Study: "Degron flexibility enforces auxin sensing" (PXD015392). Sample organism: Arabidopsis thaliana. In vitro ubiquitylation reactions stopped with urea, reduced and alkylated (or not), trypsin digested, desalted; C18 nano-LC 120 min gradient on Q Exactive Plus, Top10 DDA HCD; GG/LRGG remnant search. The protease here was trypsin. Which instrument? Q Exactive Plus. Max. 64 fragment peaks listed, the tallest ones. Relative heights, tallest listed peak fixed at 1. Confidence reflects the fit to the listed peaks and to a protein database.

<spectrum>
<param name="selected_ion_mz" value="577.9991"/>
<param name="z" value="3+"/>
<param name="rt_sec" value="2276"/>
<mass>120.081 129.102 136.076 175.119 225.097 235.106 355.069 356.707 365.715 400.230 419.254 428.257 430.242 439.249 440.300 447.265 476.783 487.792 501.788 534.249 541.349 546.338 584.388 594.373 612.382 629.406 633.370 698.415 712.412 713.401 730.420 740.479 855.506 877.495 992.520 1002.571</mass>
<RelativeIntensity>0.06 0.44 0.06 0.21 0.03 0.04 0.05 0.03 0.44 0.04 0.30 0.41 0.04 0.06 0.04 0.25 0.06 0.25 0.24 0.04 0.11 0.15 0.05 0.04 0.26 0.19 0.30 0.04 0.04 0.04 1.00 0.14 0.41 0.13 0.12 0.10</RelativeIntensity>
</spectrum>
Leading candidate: GRILTAKDFPSVGSKR (likely, 70%); GRLLTAKDFPSVGSKR (unlikely, 25%)
The I/L forms fit the peaks equally well.
Observed mass: 1730.975 Da
Marked peaks (top candidate):
175.119,y1
447.265,y4
546.338,y5
633.370,y6
730.420,y7
365.715,y7++
877.495,y8
439.249,y8++
992.520,y9
440.300,b4
541.349,b5
612.382,b6
740.479,b7
855.506,b8
428.257,b8++
1002.571,b9
501.788,b9++
430.242,y4-NH3
712.412,y7-H2O
713.401,y7-NH3
356.707,y7-H2O++
594.373,b6-H2O
419.254,b8-H2O++
584.388,a6
120.081,F immonium